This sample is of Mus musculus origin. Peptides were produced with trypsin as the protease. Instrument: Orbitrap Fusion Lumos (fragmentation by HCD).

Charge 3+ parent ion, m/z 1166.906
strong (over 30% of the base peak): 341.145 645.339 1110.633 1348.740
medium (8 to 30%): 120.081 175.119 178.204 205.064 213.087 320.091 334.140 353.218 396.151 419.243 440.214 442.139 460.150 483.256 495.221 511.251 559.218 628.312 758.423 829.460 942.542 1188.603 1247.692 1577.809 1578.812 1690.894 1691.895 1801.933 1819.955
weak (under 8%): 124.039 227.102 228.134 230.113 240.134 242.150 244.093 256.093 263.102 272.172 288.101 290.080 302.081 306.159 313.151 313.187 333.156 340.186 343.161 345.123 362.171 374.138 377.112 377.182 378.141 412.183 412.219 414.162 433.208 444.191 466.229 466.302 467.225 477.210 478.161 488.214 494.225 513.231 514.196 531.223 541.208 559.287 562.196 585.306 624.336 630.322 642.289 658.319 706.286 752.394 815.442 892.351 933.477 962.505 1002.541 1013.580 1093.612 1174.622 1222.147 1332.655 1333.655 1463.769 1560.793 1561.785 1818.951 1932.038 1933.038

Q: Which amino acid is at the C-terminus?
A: R, that is, arginine.

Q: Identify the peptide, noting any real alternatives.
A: DGM[Oxidation]GTVFDAFPDQVAIQLNDTHPALAIPELMR - secure

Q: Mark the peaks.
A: {"175.119": "y1", "306.159": "y2", "419.243": "y3", "645.339": "y5", "758.423": "y6", "829.460": "y7", "942.542": "y8", "1013.580": "y9", "1110.633": "y10", "1247.692": "y11", "1348.740": "y12", "1463.769": "y13", "1577.809": "y14", "1690.894": "y15", "1818.951": "y16", "1932.038": "y17", "320.091": "b3", "377.112": "b4", "478.161": "b5", "628.312": "y5-NH3", "1093.612": "y10-NH3", "1560.793": "y14-NH3", "1801.933": "y16-NH3", "256.093": "b3-CH4SO", "302.081": "b3-H2O", "414.162": "b5-CH4SO", "460.150": "b5-H2O", "513.231": "b6-CH4SO", "559.218": "b6-H2O", "706.286": "b7-H2O", "892.351": "b9-H2O", "205.064": "internal GM[Oxidation]", "213.087": "internal PD", "227.102": "internal PE", "228.134": "internal QV", "242.150": "internal IQ", "244.093": "internal DQ", "263.102": "internal FD", "313.187": "internal AIQ", "334.140": "internal FDA", "340.186": "internal IPE", "341.145": "internal PDQ", "343.161": "internal DQV", "353.218": "internal PALA", "362.171": "internal VFD", "433.208": "internal VFDA", "440.214": "internal PDQV", "466.302": "internal PALAI", "488.214": "internal FPDQ", "511.251": "internal PDQVA", "624.336": "internal PDQVAI", "120.081": "imm F", "1561.785": "y14-NH3 M+1", "1578.812": "y14 M+1", "1691.895": "y15 M+1", "1819.955": "y16 M+1", "1933.038": "y17 M+1"}

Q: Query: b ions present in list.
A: b3, b4 and b5.